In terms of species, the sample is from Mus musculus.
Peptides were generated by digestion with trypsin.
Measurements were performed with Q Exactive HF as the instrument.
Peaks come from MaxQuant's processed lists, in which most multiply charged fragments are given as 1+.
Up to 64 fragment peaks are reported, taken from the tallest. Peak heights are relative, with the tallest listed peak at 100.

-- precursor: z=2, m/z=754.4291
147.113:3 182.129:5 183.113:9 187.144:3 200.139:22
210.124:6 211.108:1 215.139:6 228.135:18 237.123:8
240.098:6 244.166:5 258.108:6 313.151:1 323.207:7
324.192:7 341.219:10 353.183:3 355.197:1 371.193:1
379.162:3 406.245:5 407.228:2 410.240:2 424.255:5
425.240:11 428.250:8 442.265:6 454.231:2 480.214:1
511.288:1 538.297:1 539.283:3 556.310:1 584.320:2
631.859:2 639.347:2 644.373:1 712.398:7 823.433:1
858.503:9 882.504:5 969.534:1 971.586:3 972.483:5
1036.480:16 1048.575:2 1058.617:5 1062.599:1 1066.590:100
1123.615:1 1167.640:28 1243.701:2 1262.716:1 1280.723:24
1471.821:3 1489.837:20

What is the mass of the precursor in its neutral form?
Subtract 1.00728 from the m/z and multiply the result by 2: 1506.844 Da.

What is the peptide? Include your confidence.
QVLTPSGLGVQPSPK (99%)

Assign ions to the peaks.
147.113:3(y1) 182.129:5(n/a) 183.113:9(n/a) 187.144:3(int LT-CO) 200.139:22(a2)
210.124:6(b2-H2O) 211.108:1(b2-NH3) 215.139:6(int LT) 228.135:18(b2) 237.123:8(n/a)
240.098:6(n/a) 244.166:5(y2) 258.108:6(n/a) 313.151:1(int QPS) 323.207:7(b3-H2O)
324.192:7(b3-NH3) 341.219:10(b3) 353.183:3(n/a) 355.197:1(int PSGL) 371.193:1(n/a)
379.162:3(n/a) 406.245:5(n/a) 407.228:2(n/a) 410.240:2(y4-H2O) 424.255:5(b4-H2O)
425.240:11(b4-NH3) 428.250:8(y4) 442.265:6(b4) 454.231:2(n/a) 480.214:1(n/a)
511.288:1(int PSGLGV) 538.297:1(y5-H2O) 539.283:3(y5-NH3) 556.310:1(y5) 584.320:2(y12++)
631.859:2(y13-H2O++) 639.347:2(n/a) 644.373:1(n/a) 712.398:7(y7) 823.433:1(n/a)
858.503:9(n/a) 882.504:5(y9) 969.534:1(y10) 971.586:3(n/a) 972.483:5(n/a)
1036.480:16(n/a) 1048.575:2(y11-H2O) 1058.617:5(n/a) 1062.599:1(b11-H2O) 1066.590:100(y11)
1123.615:1(n/a) 1167.640:28(y12) 1243.701:2(n/a) 1262.716:1(y13-H2O) 1280.723:24(y13)
1471.821:3(n/a) 1489.837:20(n/a)

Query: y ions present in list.
y1, y2, y4, y5, y7, y9, y10, y11, y12 and y13.

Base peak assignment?
m/z 1066.590 corresponds to y11, i.e. the last 11 residues (PSGLGVQPSPK), charge 1+.